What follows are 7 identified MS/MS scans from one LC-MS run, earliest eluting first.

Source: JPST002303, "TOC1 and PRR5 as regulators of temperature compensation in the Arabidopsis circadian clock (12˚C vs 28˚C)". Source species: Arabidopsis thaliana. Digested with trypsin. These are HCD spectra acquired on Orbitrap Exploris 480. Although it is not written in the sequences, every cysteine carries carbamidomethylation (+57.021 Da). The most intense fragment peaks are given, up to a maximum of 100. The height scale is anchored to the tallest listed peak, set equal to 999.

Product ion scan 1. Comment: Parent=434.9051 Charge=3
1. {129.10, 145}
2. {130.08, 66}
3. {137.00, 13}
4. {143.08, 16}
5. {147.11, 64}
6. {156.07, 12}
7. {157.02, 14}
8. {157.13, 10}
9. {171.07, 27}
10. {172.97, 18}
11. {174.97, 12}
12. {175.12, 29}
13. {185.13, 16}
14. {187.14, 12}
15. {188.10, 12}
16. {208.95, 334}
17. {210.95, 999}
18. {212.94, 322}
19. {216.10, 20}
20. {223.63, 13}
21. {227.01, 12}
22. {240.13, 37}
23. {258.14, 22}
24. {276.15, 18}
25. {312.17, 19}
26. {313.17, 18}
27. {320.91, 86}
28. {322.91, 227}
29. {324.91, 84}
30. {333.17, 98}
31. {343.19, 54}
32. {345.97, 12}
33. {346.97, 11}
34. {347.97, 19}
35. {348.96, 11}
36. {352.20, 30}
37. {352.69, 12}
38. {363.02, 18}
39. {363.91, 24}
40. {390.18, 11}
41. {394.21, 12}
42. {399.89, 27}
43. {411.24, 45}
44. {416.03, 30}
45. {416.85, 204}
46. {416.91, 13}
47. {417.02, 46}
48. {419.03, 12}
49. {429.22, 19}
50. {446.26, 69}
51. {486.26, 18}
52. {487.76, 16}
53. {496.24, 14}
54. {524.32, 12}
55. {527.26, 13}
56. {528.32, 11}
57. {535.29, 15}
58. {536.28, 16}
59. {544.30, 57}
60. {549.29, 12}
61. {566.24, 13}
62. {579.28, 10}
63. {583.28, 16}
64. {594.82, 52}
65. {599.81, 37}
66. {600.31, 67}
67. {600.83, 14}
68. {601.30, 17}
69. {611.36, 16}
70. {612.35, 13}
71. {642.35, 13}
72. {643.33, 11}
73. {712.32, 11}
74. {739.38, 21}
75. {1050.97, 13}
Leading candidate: NTIRDEKIGEK
Confidence in the match: 99%
Marked peaks: 129.10 = y1-H2O; 130.08 = y1-NH3; 147.11 = y1; 188.10 = a2; 216.10 = b2; 223.63 = y4++; 258.14 = y2-H2O; 276.15 = y2; 333.17 = y3; 343.19 = y6-H2O++; 352.20 = y6++; 429.22 = b7++; 446.26 = y4; 487.76 = y8++; 535.29 = y9-H2O++; 544.30 = y9++; 583.28 = b5-NH3; 594.82 = y10++; 600.31 = b5; 712.32 = b6-NH3

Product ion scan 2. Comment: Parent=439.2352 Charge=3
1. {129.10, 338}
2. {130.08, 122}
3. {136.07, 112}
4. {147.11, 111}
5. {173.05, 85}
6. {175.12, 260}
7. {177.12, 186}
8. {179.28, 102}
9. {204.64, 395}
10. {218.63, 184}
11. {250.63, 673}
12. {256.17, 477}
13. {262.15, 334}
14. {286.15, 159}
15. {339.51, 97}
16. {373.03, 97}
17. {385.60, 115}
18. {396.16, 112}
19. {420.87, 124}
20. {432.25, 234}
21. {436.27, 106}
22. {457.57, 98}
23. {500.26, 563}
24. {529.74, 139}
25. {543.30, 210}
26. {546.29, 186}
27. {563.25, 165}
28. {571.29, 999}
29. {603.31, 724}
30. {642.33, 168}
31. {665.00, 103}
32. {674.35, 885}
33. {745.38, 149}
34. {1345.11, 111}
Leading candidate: RVPM(ox)AAAGNGLSR
Confidence in the match: 99%
Marked peaks: 175.12 = y1; 177.12 = b3++; 250.63 = b4++; 256.17 = b2; 262.15 = y2; 286.15 = b5++; 432.25 = y4; 500.26 = b4; 543.30 = a5; 546.29 = y5; 571.29 = b5; 603.31 = y6; 642.33 = b6; 674.35 = y7; 745.38 = y8

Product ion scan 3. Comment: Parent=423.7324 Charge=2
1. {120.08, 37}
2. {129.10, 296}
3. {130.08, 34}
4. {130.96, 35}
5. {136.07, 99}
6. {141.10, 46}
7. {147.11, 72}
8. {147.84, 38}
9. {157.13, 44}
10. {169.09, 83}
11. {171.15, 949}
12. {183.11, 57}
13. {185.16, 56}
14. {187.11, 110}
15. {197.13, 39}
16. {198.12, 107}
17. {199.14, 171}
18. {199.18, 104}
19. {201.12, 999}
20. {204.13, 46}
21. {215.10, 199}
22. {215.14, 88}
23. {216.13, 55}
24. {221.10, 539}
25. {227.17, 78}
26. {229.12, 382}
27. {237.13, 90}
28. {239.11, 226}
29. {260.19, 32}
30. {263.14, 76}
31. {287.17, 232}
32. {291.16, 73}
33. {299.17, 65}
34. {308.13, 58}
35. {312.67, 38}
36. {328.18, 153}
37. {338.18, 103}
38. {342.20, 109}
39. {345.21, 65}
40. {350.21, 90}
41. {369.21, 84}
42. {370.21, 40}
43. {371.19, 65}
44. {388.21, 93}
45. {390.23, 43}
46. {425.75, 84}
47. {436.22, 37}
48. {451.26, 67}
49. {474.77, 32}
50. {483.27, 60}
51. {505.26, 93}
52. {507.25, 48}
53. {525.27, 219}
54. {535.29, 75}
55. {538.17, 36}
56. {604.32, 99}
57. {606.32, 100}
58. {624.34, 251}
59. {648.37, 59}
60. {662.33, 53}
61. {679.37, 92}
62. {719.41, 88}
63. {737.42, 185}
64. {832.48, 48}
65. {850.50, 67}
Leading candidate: EIVDVSGK
Confidence in the match: 90%
Marked peaks: 129.10 = y1-H2O; 130.08 = y1-NH3; 147.11 = y1; 187.11 = y2-NH3; 204.13 = y2; 215.14 = a2; 291.16 = y3; 342.20 = b3; 390.23 = y4; 505.26 = y5; 604.32 = y6

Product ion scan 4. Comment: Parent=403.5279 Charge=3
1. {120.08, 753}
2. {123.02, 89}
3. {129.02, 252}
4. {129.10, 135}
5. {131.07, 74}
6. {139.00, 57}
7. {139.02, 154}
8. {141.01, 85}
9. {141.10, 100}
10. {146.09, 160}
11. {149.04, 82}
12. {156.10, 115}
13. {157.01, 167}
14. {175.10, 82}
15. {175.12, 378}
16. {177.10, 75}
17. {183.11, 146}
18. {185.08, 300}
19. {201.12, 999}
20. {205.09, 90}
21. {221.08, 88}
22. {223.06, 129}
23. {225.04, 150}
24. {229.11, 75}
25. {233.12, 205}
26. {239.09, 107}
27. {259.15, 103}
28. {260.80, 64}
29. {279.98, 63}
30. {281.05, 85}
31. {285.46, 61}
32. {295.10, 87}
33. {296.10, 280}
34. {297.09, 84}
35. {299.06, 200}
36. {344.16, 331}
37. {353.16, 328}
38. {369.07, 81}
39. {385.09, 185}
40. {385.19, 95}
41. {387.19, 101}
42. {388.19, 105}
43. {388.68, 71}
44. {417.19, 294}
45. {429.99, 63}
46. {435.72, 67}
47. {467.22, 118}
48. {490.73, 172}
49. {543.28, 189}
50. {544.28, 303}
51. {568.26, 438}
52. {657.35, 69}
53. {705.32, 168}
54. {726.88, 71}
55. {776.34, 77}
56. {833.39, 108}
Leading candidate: DLFGAHTYER
Confidence in the match: 99%
Marked peaks: 120.08 = F immonium; 175.12 = y1; 177.10 = FG-CO internal; 201.12 = a2; 205.09 = FG internal; 229.11 = b2; 344.16 = y5-H2O++; 353.16 = y5++; 388.68 = y6++; 417.19 = y7++; 467.22 = y3; 490.73 = y8++; 568.26 = y4; 705.32 = y5; 833.39 = y7

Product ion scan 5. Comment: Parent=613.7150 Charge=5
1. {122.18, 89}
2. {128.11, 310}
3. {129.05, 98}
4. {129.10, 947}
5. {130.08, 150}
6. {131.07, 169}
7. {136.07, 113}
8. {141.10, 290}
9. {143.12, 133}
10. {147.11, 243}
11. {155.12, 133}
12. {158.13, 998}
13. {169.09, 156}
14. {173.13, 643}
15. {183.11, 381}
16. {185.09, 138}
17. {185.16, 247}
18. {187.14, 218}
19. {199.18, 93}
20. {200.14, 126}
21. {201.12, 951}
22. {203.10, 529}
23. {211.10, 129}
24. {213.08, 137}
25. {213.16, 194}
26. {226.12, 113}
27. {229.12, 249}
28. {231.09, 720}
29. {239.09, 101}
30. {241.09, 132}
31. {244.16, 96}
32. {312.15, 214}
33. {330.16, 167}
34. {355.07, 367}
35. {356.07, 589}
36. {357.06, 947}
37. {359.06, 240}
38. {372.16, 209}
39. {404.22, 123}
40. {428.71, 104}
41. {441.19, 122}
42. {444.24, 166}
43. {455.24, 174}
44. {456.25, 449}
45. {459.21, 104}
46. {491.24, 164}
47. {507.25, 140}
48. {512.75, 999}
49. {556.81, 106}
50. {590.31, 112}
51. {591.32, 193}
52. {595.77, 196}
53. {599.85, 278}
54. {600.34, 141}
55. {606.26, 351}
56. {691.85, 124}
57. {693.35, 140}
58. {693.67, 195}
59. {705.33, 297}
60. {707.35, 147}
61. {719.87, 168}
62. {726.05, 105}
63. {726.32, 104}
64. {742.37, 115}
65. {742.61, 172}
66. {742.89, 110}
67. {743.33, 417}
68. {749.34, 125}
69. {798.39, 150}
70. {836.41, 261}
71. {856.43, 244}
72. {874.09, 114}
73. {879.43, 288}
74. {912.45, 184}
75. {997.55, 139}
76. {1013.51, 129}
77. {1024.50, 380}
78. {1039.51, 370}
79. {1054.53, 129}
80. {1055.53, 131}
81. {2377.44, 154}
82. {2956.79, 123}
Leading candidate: VTEVETEAKPLLKEDRSDPAIHDSQEK
Confidence in the match: 90%
Marked peaks: 129.10 = y1-H2O; 130.08 = y1-NH3; 147.11 = y1; 173.13 = a2; 183.11 = b2-H2O; 201.12 = b2; 312.15 = b3-H2O; 330.16 = b3; 372.16 = y6++; 428.71 = y7++; 491.24 = y4; 512.75 = y9++; 590.31 = b11-H2O++; 606.26 = y5; 693.35 = y18+++; 743.33 = y6; 749.34 = y13++; 836.41 = y22+++; 879.43 = y23+++; 912.45 = y24+++; 1024.50 = y9; 1039.51 = y18++

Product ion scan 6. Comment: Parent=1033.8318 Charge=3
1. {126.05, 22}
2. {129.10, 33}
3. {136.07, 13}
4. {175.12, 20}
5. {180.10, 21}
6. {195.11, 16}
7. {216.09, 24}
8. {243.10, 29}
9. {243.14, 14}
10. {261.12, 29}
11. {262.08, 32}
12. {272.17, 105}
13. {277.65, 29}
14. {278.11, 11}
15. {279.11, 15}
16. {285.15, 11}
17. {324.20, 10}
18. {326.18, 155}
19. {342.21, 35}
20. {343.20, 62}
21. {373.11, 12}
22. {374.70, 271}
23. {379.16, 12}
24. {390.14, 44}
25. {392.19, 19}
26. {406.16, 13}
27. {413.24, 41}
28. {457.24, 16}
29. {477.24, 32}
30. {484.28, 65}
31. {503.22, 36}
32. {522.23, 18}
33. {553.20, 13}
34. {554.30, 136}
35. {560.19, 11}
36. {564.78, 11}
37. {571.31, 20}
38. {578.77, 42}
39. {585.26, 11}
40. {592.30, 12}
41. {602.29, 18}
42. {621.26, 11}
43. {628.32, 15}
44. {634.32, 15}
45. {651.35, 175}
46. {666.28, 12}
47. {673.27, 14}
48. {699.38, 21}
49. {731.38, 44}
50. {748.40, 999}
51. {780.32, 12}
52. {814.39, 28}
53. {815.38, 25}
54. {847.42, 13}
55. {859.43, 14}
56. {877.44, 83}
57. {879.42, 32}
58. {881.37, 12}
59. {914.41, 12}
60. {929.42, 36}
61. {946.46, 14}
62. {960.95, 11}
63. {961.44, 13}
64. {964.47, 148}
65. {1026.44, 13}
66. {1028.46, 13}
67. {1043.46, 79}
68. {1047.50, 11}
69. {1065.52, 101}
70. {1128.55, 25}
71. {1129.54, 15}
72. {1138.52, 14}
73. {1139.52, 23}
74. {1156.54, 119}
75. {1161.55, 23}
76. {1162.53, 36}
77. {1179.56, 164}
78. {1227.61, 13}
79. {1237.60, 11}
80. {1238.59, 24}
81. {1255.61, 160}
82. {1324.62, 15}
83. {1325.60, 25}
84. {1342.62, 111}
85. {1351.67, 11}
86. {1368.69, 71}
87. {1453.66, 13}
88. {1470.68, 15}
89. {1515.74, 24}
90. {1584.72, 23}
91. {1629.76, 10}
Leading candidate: KNVAASQDDNIVLM(ox)NQYNTSEPPPNAPR
Confidence in the match: 99%
Marked peaks: 136.07 = Y immonium; 175.12 = y1; 195.11 = PP internal; 216.09 = SQ internal; 243.10 = NQ internal; 243.14 = b2; 261.12 = LM(ox) internal; 262.08 = M(ox)N internal; 272.17 = y2; 277.65 = y5++; 278.11 = YN internal; 285.15 = NVA internal; 324.20 = b3-H2O; 326.18 = y6++; 342.21 = b3; 343.20 = y3; 374.70 = y7++; 379.16 = YNT internal; 390.14 = M(ox)NQ internal; 406.16 = NQY internal; 413.24 = b4; 457.24 = y4; 477.24 = PPPNA internal; 484.28 = b5; 503.22 = LM(ox)NQ internal; 522.23 = b10++; 553.20 = M(ox)NQY internal; 554.30 = y5; 571.31 = b6; 578.77 = b11++; 634.32 = y6-NH3; 651.35 = y6; 731.38 = y7-NH3; 748.40 = y7; 814.39 = b8; 859.43 = y8-H2O; 877.44 = y8; 879.42 = b16++; 914.41 = y16-NH3++; 929.42 = b9; 946.46 = y9-H2O; 960.95 = b17++; 964.47 = y9; 1026.44 = b10-NH3; 1043.46 = b10; 1047.50 = y10-H2O; 1065.52 = y10; 1128.55 = a11; 1138.52 = b11-H2O; 1139.52 = b11-NH3; 1156.54 = b11; 1161.55 = y11-H2O; 1162.53 = y11-NH3; 1179.56 = y11; 1227.61 = a12; 1237.60 = b12-H2O; 1238.59 = b12-NH3; 1255.61 = b12; 1324.62 = y12-H2O; 1325.60 = y12-NH3; 1342.62 = y12; 1351.67 = b13-NH3; 1368.69 = b13; 1453.66 = y13-NH3; 1470.68 = y13; 1584.72 = y14; 1629.76 = b15

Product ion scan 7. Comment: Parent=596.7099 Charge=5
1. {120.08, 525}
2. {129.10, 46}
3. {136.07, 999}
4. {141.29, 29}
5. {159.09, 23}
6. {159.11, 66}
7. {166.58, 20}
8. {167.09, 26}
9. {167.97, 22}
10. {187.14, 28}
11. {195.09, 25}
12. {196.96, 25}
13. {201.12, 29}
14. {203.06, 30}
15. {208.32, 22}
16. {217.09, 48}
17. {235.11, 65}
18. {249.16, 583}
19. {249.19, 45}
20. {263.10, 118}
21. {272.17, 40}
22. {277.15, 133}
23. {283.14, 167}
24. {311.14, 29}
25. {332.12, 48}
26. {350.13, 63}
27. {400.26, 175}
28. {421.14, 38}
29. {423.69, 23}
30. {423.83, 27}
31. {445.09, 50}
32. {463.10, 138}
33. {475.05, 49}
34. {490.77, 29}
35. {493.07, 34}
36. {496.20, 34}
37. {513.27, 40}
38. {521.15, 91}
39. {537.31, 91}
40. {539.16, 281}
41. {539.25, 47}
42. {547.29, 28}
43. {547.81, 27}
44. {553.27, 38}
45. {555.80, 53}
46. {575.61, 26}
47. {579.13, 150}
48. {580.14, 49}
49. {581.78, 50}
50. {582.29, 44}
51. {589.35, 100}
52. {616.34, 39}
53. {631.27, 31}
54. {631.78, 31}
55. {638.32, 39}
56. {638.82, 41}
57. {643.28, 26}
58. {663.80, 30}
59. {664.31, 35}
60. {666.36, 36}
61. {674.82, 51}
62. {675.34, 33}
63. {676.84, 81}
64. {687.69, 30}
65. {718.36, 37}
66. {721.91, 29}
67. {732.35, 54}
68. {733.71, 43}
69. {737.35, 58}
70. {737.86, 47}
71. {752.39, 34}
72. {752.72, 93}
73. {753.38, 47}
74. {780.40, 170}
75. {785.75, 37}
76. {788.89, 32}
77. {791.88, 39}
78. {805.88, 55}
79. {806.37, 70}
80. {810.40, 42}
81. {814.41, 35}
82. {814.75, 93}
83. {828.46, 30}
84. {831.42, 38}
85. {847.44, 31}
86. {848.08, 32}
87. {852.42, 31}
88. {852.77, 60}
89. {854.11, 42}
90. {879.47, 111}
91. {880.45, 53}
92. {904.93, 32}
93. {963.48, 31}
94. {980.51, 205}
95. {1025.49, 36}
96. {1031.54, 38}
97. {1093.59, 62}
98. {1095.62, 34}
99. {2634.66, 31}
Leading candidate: LYFDSVGHYSRPDVLHLTVNEHPRK
Confidence in the match: 90%
Marked peaks: 120.08 = F immonium; 129.10 = y1-H2O; 136.07 = Y immonium; 167.09 = GH-CO internal; 195.09 = GH internal; 201.12 = TV internal; 203.06 = DS internal; 235.11 = FD-CO internal; 249.16 = a2; 263.10 = FD internal; 277.15 = b2; 283.14 = YF-CO internal; 311.14 = YF internal; 332.12 = FDS-H2O internal; 350.13 = FDS internal; 400.26 = y3; 490.77 = y8++; 537.31 = y4; 539.25 = b4; 547.29 = y9++; 666.36 = y5; 687.69 = y17+++; 721.91 = y12++; 752.39 = y19+++; 780.40 = y6; 814.41 = y21+++; 852.77 = y22+++; 879.47 = y7; 963.48 = y8-NH3; 980.51 = y8; 1093.59 = y9